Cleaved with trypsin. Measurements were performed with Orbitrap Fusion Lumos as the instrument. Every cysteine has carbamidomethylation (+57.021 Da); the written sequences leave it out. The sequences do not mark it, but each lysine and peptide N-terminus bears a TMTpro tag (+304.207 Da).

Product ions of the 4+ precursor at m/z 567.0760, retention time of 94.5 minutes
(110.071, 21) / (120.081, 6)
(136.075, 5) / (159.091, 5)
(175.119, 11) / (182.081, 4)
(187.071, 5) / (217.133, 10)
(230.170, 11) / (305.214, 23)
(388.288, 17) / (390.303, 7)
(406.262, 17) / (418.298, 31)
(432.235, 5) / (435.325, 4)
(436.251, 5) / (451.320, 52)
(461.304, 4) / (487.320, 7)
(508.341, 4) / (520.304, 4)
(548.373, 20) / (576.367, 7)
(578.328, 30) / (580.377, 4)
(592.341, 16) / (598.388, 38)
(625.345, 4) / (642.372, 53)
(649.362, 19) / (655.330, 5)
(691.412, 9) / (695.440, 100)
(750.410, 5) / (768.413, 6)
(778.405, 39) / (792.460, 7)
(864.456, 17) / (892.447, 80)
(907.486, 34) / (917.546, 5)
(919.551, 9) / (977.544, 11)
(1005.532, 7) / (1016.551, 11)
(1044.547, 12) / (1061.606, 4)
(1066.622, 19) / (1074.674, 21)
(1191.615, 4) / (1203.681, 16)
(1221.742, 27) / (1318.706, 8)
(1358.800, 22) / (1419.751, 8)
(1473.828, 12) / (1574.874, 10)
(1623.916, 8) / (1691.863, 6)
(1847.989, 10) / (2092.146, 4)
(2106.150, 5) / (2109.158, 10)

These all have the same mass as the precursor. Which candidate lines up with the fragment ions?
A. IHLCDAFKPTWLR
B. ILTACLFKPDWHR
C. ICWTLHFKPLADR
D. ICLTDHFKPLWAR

D, which is ICLTDHFKPLWAR. b and y ion matches: 3 for A, 4 for B, 4 for C and 17 for D.

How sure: very high, 99%
Annotated peaks: 175.119 y1+ +R, 432.235 y3+ +WA, 642.372 y5+ +PL, 1074.674 y6+ +K, 1221.742 y7+ +F, 1358.800 y8+ +H, 1473.828 y9+ +D, 1574.874 y10+ +T, 1847.989 y12+ +CL, 418.298 b1+ +I, 578.328 b2+ +C, 691.412 b3+ +L, 792.460 b4+ +T, 907.486 b5+ +D, 1044.547 b6+ +H, 1191.615 b7+ +F, 1623.916 b8+ +K, 625.345 y5-NH3+, 390.303 a1+, 1016.551 a6+, 110.071 imm H, 120.081 imm F, 159.091 imm W, 305.214 intact tag